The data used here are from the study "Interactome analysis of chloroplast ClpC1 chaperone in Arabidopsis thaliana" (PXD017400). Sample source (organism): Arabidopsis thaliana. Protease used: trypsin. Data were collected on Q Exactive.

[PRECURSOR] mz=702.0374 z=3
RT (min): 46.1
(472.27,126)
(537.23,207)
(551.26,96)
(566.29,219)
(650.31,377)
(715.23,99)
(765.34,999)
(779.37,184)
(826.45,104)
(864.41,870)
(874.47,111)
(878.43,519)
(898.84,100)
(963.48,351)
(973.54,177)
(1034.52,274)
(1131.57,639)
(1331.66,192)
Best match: VLLQDFTGVPAVVDLAC(cam)MR (confidence 0.90)
Matched intensity: 75%; Backbone bonds with an ion: 8 of 18; Residues the ladder does not order: V1-G8, A16-R19
Ions assigned: 765.34 [y6+], 864.41 [y7+], 1131.57 [y10+], 650.31 [y5+], 963.48 [y8+], 1034.52 [y9+], 566.29 [y10++], 537.23 [y4+], 973.54 [b9+], 874.47 [b8+]